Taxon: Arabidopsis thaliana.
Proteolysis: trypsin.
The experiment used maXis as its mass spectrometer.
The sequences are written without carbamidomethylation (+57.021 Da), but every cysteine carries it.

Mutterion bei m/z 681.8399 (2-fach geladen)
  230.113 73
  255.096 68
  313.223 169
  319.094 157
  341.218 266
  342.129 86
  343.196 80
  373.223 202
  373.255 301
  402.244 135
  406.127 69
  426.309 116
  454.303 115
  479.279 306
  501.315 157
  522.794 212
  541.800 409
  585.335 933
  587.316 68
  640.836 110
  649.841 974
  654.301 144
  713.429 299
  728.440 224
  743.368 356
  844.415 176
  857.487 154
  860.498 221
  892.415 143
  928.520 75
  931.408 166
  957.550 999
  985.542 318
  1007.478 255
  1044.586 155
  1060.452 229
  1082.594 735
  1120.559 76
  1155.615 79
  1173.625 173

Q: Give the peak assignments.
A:
373.255 y3
585.335 y5
713.429 y6
860.498 y7
957.550 y8
479.279 y8 2+
1044.586 y9
522.794 y9 2+
1173.625 y10
587.316 y10 2+
319.094 b2
406.127 b3
1155.615 y10-H2O
255.096 b2-CH4SO
342.129 b3-CH4SO
649.841 prec-CH4SO 2+
373.223 int(PFK)

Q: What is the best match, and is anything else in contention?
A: [+42.0106]-M[+15.9949]ESPFKPDVVR
Assignment confidence: high